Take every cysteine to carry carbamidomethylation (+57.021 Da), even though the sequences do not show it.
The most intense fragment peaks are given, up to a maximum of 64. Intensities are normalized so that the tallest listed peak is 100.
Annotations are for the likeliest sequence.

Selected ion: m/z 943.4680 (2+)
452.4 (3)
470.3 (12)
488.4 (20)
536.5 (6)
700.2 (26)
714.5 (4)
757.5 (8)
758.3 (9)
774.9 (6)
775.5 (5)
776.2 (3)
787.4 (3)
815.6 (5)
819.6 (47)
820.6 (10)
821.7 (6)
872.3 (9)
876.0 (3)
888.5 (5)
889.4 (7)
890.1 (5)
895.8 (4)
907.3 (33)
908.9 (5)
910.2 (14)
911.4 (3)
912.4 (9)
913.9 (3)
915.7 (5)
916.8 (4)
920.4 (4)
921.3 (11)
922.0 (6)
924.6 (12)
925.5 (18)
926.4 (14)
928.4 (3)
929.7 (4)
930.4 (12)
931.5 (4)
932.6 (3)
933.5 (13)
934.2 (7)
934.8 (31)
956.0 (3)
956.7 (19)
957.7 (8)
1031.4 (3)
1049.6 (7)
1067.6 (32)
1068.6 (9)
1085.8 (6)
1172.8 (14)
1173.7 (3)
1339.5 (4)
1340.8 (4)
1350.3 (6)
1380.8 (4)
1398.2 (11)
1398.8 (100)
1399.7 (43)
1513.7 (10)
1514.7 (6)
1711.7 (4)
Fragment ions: 1398.8 [y12], 819.6 [y7], 1399.7 [y12 isotope], 1067.6 [b9], 934.8 [parent-18^2+], 700.2 [y12^2+], 488.4 [b4], 956.7 [y8], 1172.8 [y10], 930.4 [b8], 470.3 [b4-18], 820.6 [y7 isotope], 1513.7 [y13], 912.4 [b8-18], 872.3 [y15^2+], 1068.6 [b9 isotope], 757.5 [y13^2+], 957.7 [y8 isotope], 1049.6 [b9-18], 1514.7 [y13 isotope], 1085.8 [y9], 536.5 [y4], 714.5 [b6], 931.5 [b8 isotope], 1380.8 [y12-18], 1173.7 [y10 isotope]
Potential peptides:
  (ac)-TTKDPESEHPSVTLFR: confident
Elemental formula: C82H128N22O29
Monoisotopic mass: 1884.9218 Da
Precursor error: -0.2 ppm
Share of listed intensity explained: 64%
Backbone bonds with an ion: 8 of 15
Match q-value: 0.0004
Source protein: Aminoacylase-1 (Acy1, Q99JW2)
Location: 2-17
Precursor neutral mass: 1884.921 Da

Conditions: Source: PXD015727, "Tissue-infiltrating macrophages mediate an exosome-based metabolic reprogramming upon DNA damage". Material from Mus musculus was analysed. Sample conditions: run type: fraction series; material: bone marrow-derived macrophage conditioned medium; medium: serum-free medium; time: 24 hours culture; extract: SDS-PAGE gel slices, in-gel trypsin digest. Proteins were proteolysed with trypsin. Instrument | LTQ Orbitrap. MS2 resolution: low (0.5 m/z tolerance).